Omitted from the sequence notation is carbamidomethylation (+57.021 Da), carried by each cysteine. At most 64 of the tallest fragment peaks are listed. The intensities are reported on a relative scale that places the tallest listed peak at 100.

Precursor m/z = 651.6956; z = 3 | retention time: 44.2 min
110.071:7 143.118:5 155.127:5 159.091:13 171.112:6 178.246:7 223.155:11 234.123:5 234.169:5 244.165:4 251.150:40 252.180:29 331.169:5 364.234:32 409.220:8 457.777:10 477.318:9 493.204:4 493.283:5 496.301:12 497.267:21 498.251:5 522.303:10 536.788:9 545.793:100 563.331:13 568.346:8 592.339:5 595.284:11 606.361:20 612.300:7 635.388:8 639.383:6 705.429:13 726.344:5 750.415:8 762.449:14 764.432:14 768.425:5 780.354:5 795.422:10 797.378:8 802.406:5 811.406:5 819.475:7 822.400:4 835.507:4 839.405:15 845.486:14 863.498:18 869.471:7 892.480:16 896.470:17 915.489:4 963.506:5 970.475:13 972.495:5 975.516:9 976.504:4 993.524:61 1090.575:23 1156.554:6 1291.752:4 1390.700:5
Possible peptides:
- LHIIEVGTPPTGNQPFPK[+8.0142], probability 0.99
Matched intensity: 64%
Source protein: Clathrin heavy chain 1 (CLTC, Q00610)
Protein positions: 228-245
Species: Homo sapiens
Neutral mass: 1952.065 Da
Residues whose order the peaks leave open: L1-H2, G12-Q14, P15-F16
Explained peaks: 110.071 (imm H), 155.127 (y1), 223.155 (a2), 234.169 (y2-H2O), 251.150 (b2), 252.180 (y2), 364.234 (b3), 477.318 (b4), 496.301 (y4), 497.267 (y9++), 536.788 (y10-H2O++), 545.793 (y10++), 595.284 (int PPTGNQ), 606.361 (b5), 705.429 (b6), 762.449 (b7), 795.422 (y7), 835.507 (a8), 845.486 (b8-H2O), 863.498 (b8), 896.470 (y8), 975.516 (y9-H2O), 976.504 (y9-NH3), 993.524 (y9), 1090.575 (y10)

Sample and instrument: Biological source: Homo sapiens. The sample: strain: PC-3; material: cells; extract: streptavidin pull-down of APEX-biotinylated proteins; silac mix: light empty-vector APEX control and heavy APEX-G3BP1. Proteolysis: trypsin. The spectra come from Orbitrap Fusion Lumos, and fragmentation was by HCD.